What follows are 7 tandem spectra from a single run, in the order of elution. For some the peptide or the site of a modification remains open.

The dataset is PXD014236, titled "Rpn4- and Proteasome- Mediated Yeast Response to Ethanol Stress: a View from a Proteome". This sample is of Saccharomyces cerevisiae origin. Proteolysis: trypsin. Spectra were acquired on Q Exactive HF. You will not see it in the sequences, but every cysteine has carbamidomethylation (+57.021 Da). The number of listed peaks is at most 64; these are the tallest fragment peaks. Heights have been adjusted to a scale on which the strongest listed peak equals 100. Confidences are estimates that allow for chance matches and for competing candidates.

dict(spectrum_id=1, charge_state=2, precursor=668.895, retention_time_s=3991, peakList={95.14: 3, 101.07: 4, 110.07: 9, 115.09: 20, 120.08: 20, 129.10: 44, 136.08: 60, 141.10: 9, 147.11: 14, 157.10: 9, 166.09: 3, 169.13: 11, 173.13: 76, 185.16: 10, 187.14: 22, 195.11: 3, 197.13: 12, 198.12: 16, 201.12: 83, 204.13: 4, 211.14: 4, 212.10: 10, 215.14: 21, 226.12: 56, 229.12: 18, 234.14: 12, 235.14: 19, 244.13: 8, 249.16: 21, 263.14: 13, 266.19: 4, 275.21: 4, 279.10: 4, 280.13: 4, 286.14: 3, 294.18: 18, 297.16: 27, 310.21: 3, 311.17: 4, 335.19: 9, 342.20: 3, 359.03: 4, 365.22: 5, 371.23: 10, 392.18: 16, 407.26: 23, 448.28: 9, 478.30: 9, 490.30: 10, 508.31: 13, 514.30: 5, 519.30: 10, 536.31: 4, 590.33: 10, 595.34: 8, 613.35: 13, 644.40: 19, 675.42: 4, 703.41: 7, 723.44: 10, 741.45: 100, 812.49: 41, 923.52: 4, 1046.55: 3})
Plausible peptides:
* SLVPQAPPVLTSK [firm, 99%]
Explained peaks: 147.11: y_1, 234.14: y_2, 335.19: y_3, 448.28: y_4, 644.40: y_6, 741.45: y_7, 371.23: y_7 2+, 812.49: y_8, 519.30: y_10 2+, 201.12: b_2, 129.10: y_1-H2O, 723.44: y_7-H2O, 923.52: y_9-NH3, 173.13: a_2, 294.18: int PPV, 297.16: int PQA, 310.21: int LVP, 365.22: int APPV, 407.26: int PPVL, 508.31: int PPVLT, 590.33: int PQAPPV, 595.34: int PPVLTS, 101.07: imm Q

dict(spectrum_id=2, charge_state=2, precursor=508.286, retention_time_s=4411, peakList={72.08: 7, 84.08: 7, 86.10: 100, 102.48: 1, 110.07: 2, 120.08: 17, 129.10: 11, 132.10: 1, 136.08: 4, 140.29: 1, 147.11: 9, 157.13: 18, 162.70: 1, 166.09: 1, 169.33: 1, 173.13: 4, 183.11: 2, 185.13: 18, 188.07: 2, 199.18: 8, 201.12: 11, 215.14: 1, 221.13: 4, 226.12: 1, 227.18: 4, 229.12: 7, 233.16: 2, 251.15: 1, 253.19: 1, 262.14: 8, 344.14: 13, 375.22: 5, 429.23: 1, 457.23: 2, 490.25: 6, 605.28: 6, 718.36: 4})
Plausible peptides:
* IALLDDLDK [firm, 99%]
Explained peaks: 147.11: y_1, 262.14: y_2, 375.22: y_3, 490.25: y_4, 605.28: y_5, 718.36: y_6, 185.13: b_2, 129.10: y_1-H2O, 157.13: a_2, 199.18: int LL-CO, 201.12: int LD-CO, 227.18: int LL, 229.12: int LD, 344.14: int LDD, 457.23: int LLDD, 84.08: imm K-NH3, 86.10: imm L/I

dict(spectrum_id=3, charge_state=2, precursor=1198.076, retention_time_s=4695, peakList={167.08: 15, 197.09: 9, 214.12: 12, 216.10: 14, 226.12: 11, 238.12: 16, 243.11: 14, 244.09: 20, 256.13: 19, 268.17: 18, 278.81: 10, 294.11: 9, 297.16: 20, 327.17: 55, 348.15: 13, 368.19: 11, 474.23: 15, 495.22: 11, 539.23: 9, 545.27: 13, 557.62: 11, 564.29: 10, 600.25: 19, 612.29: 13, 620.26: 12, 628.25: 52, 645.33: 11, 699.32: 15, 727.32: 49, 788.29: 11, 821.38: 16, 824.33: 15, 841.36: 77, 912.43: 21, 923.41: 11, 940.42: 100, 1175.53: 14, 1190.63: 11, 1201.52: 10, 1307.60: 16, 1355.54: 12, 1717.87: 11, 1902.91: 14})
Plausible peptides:
* DNFGGHVNVPQAAPVAPSAAFSQN [good, 90%]
Explained peaks: 348.15: y_3, 495.22: y_4, 821.38: y_8, 628.25: b_6, 727.32: b_7, 841.36: b_8, 940.42: b_9, 1307.60: b_13, 243.11: y_2-H2O, 244.09: y_2-NH3, 620.26: y_6-NH3, 824.33: b_8-NH3, 600.25: a_6, 699.32: a_7, 912.43: a_9, 214.12: int VN, 216.10: int SQ, 226.12: int PQ, 238.12: int APS-H2O, 256.13: int APS, 268.17: int APV, 297.16: int PQA, 327.17: int APSA, 368.19: int PQAA, 474.23: int PSAAF

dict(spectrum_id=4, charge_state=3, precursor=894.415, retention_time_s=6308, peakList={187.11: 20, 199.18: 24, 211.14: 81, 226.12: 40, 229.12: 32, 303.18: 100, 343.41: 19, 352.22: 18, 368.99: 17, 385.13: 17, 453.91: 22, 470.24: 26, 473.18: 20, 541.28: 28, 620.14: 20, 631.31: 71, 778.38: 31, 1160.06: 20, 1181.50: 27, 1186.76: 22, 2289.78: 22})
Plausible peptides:
* PLMQALDEQFLDVDCQFGGVDQR [good, 90%]
Explained peaks: 303.18: y_2, 631.31: y_6, 778.38: y_7, 1181.50: y_10, 211.14: b_2, 470.24: b_4, 541.28: b_5, 229.12: int LD

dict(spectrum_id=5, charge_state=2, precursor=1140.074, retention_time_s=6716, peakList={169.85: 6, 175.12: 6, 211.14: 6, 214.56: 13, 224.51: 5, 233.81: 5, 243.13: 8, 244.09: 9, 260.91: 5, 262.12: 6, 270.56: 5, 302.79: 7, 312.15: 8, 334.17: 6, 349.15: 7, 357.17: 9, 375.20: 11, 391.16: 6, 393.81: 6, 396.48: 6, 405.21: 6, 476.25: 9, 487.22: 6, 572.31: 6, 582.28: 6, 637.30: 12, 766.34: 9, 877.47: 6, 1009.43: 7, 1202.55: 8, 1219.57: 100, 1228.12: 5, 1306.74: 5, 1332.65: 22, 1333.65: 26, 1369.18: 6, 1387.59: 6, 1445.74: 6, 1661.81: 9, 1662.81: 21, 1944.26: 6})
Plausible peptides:
* LENFLSELLPINEESNFNR with an M+1 precursor [firm, 99%]
Explained peaks: 175.12: y_1, 637.30: y_5, 766.34: y_6, 1009.43: y_8, 1219.57: y_10, 1332.65: y_11, 1445.74: y_12, 1661.81: y_14, 243.13: b_2, 357.17: b_3, 1202.55: y_10-NH3, 487.22: b_4-NH3, 211.14: int LP, 244.09: int EN, 262.12: int NF, 349.15: int SNF, 375.20: int NFL, 391.16: int ENF, 1333.65: y_11 M+1, 1662.81: y_14 M+1

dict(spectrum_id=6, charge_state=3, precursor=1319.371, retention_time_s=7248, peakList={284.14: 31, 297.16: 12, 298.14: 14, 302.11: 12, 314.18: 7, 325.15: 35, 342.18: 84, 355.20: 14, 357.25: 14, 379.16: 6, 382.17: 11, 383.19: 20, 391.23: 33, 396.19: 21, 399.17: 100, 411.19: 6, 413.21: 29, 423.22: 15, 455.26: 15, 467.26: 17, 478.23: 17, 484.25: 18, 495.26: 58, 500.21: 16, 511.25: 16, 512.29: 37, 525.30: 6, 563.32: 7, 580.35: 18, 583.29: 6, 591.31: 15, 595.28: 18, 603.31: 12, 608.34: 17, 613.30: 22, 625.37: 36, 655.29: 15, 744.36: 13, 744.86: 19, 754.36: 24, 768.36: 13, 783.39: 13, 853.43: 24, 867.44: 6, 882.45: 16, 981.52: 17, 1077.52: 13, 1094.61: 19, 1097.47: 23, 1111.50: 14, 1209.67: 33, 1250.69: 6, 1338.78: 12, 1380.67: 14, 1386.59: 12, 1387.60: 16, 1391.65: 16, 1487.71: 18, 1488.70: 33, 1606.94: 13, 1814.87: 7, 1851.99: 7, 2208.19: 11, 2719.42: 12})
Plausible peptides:
* AVINNIPWDITPEGVQAWVEDGLVKPEAVEEVVLPK with an M+2 precursor [tentative, 60%]
* other [tentative, 40%]
Explained peaks: 357.25: y_3, 1209.67: y_11, 1606.94: y_15, 512.29: b_5, 625.37: b_6, 1094.61: y_10-H2O, 495.26: b_5-NH3, 608.34: b_6-NH3

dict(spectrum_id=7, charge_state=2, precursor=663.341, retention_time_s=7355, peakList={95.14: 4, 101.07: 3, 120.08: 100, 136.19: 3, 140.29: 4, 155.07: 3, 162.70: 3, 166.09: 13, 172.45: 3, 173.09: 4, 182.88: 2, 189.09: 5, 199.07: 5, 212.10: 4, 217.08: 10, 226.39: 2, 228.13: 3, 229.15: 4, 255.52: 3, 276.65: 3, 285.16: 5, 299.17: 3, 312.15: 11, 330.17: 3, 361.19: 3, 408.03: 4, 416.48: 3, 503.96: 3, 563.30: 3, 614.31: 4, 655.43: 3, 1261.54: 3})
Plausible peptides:
* DTLANVVQTAFF [fair, 65%]
* other [speculative, 35%]
Explained peaks: 166.09: y_1, 217.08: b_2, 330.17: b_3, 614.31: b_6, 199.07: b_2-H2O, 312.15: b_3-H2O, 189.09: a_2, 173.09: int TA, 228.13: int VQ, 285.16: int ANV, 299.17: int LAN, 101.07: imm Q, 120.08: imm F